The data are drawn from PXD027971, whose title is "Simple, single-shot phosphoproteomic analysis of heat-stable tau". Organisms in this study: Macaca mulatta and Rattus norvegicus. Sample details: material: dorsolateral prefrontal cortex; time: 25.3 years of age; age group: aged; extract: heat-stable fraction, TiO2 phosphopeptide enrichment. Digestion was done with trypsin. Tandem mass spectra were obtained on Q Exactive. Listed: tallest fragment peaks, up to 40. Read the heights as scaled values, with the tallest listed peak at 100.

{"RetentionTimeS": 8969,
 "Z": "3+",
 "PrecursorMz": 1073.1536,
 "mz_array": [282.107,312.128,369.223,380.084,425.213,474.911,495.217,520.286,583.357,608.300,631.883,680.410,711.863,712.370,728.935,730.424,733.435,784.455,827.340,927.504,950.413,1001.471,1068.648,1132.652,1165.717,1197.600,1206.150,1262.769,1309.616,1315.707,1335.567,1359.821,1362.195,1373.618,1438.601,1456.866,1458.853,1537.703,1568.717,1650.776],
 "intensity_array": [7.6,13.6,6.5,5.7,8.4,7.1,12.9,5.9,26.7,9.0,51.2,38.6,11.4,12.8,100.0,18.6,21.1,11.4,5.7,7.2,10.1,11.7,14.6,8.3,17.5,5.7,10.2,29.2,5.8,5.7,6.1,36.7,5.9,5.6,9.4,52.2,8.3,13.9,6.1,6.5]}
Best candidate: DDPS[+79.9663]DVT[+79.9663]DEDEALAQPPPPPKLPLPTFR
Probability correct: 90%
PTMs: phosphorylation on S4 and phosphorylation on T7
Calculated mass: 3216.4305 Da
Cleavages seen: 7 of 27
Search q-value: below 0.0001
Order not fixed by the main ion series: D1-Q15, P20-L22, P23-L24, P25-R28
Annotated peaks: 728.935 (y13++); 1456.866 (y13); 631.883 (y11++); 680.410 (y12++); 1359.821 (y12); 1262.769 (y11); 583.357 (y10++); 730.424 (y6); 1165.717 (y10); 1068.648 (y9); 784.455 (y14-NH3++); 520.286 (y4); 380.084 (int. DPS[+79.9663])